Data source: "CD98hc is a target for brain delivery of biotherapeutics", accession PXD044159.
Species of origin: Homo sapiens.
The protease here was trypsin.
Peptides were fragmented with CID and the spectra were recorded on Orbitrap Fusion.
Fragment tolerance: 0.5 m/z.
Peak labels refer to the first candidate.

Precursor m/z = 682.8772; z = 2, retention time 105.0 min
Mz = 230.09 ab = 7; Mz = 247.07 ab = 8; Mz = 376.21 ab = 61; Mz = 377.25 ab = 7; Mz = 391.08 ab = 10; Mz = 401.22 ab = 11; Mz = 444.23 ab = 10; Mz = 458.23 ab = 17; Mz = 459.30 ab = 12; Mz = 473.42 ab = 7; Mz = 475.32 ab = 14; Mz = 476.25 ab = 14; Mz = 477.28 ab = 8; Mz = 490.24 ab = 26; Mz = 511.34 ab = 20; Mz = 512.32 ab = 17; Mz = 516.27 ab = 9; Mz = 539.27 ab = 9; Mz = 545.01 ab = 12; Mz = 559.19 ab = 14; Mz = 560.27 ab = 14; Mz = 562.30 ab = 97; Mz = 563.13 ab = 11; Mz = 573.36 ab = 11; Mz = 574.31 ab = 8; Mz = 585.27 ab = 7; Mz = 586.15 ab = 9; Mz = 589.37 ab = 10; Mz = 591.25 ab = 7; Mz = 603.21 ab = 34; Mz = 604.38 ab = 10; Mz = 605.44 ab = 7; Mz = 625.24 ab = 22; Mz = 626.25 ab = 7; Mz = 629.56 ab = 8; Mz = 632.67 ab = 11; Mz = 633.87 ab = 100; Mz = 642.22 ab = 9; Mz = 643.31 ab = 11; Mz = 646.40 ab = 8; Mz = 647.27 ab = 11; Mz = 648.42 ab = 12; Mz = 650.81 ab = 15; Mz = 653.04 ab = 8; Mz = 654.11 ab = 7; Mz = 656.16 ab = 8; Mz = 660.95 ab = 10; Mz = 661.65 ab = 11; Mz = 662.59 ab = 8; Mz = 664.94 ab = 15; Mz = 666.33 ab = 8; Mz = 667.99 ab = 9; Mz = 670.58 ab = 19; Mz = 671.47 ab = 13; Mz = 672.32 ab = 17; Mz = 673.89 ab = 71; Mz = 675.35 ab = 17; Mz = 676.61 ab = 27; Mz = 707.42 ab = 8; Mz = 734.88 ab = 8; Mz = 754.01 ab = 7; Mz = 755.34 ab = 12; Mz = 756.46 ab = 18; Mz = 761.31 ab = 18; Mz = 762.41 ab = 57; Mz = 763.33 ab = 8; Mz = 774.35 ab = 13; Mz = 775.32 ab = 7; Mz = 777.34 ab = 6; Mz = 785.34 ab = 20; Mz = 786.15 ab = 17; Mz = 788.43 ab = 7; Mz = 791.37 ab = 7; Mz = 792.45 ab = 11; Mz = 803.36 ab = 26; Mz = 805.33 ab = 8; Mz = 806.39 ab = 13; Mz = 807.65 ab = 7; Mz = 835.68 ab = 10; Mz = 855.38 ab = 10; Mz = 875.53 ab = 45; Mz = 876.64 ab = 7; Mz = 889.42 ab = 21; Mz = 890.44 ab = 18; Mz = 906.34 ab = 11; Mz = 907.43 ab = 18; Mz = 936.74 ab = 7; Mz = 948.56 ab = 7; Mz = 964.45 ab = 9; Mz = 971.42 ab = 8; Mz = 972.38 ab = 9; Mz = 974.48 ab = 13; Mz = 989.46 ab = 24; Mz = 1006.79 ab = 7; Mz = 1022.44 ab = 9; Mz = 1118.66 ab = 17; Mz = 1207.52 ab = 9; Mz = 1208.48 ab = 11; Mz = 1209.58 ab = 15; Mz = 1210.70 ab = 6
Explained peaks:
| m/z | ion |
|---|---|
| 376.21 | y1 +K[+229.1629] |
| 562.30 | y2 +W |
| 675.35 | y3 +L |
| 762.41 | y4 +S |
| 875.53 | y5 +I |
| 974.48 | y6 +V |
| 391.08 | b3 +M[+15.9949]NE |
| 490.24 | b4 +V |
| 603.21 | b5 +I |
| 803.36 | b7 +SL |
| 989.46 | b8 +W |
| 585.27 | b5-18 |
| 672.32 | b6-18 |
| 785.34 | b7-18 |
| 971.42 | b8-18 |
| 972.38 | b8-17 |
| 673.89 | precursor-18(2+) |
| 377.25 | y1 iso1 |
| 563.13 | y2 iso1 |
| 604.38 | b5 iso1 |
| 763.33 | y4 iso1 |
| 876.64 | y5 iso1 |
First choice: M[+15.9949]NEVISLWK[+229.1629] (confidence 0.99)
PTMs: oxidation on M1 and a TMT 6/10/11-plex tag on K9
Chemical formula: C59[13C]4H102N13[15N]O17S
Bond coverage: 6 of 8
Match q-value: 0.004
Protein match: Spectrin alpha chain, non-erythrocytic 1 (SPTAN1, Q13813)
Taxon: Homo sapiens